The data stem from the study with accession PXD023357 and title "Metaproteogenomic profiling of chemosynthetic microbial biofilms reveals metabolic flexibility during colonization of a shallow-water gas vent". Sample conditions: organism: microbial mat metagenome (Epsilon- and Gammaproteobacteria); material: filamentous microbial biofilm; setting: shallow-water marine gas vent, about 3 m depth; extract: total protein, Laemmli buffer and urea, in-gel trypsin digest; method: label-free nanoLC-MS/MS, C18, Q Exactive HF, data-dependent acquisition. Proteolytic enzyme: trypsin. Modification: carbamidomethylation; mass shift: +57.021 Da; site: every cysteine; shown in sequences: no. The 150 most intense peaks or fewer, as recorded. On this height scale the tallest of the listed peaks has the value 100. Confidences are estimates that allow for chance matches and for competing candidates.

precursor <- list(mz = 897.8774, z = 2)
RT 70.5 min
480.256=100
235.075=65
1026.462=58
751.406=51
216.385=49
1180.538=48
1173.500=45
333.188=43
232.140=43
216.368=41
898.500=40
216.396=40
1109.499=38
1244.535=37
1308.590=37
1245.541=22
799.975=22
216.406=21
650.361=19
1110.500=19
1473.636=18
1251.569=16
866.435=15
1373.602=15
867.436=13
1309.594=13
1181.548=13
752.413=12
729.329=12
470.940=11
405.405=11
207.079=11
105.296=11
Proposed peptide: M(+15.99)SSTGAAM(+15.99)CDTGIFTGR
Probability correct: 99%
Mass error: +1.1 ppm; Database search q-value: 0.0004; Observed mass: 1793.740 Da
Assignments:
| m/z | ion |
|---|---|
| 207.079 | a2 |
| 232.140 | y2 |
| 235.075 | b2 |
| 333.188 | y3 |
| 480.256 | y4 |
| 650.361 | y6 |
| 751.406 | y7 |
| 752.413 | y7 13C |
| 866.435 | y8 |
| 867.436 | y8 13C |
| 1026.462 | y9 |
| 1109.499 | y10-CH4SO |
| 1110.500 | y10-CH4SO 13C |
| 1173.500 | y10 |
| 1180.538 | y11-CH4SO |
| 1181.548 | y11-CH4SO 13C |
| 1244.535 | y11 |
| 1245.541 | y11 13C |
| 1251.569 | y12-CH4SO |
| 1308.590 | y13-CH4SO |
| 1309.594 | y13-CH4SO 13C |
| 1473.636 | y14 |